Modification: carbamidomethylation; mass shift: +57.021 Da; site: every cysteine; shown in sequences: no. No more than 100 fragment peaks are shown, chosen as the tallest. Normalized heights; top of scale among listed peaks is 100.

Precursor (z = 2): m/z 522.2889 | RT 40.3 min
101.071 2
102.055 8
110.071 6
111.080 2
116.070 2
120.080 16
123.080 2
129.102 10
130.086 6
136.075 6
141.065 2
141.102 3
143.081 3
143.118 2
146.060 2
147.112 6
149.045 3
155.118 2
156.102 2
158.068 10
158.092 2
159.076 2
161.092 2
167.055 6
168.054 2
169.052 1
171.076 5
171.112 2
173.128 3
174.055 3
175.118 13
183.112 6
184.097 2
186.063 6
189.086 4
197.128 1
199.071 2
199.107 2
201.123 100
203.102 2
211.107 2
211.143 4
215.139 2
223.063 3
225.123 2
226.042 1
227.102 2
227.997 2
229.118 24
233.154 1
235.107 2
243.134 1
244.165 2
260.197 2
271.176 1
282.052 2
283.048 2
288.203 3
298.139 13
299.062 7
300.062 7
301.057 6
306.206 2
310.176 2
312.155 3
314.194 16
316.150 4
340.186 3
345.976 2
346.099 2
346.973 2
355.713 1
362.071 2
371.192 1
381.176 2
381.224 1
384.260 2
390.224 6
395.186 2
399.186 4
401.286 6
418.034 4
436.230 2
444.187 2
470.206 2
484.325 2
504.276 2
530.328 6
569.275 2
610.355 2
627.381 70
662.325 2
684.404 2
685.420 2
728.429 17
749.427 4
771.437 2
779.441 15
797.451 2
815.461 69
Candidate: DLSTPELLR
Probability correct: 99%
Chemical formula: C45H78N12O16
Calculated mass: 1042.5659 Da
Bond coverage: 7 of 8
Organism: Mus musculus
Precursor neutral mass: 1042.563 Da
Peptide ends: one end was not made by the enzyme
Residues whose order the peaks leave open: D1-L2
Fragment ions:
102.055 immonium E
158.092 y1-NH3
161.092 int ST-CO
171.076 int ST-H2O
171.112 int TP-CO
175.118 y1
189.086 int ST
199.107 int TP
201.123 a2
211.107 b2-H2O
215.139 int EL-CO
225.123 int EL-H2O
227.102 int PE
229.118 b2
243.134 int EL
271.176 y2-NH3
288.203 y2
298.139 b3-H2O
314.194 y5++
316.150 b3
340.186 int PEL
355.713 y6-H2O++
384.260 y3-NH3
399.186 b4-H2O
401.286 y3
530.328 y4
610.355 y5-NH3
627.381 y5
728.429 y6
797.451 y7-H2O
815.461 y7

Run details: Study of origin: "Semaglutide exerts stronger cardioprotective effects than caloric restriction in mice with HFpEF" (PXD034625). The sample was taken from Mus musculus. The proteins had been digested by trypsin. Fragmentation | HCD.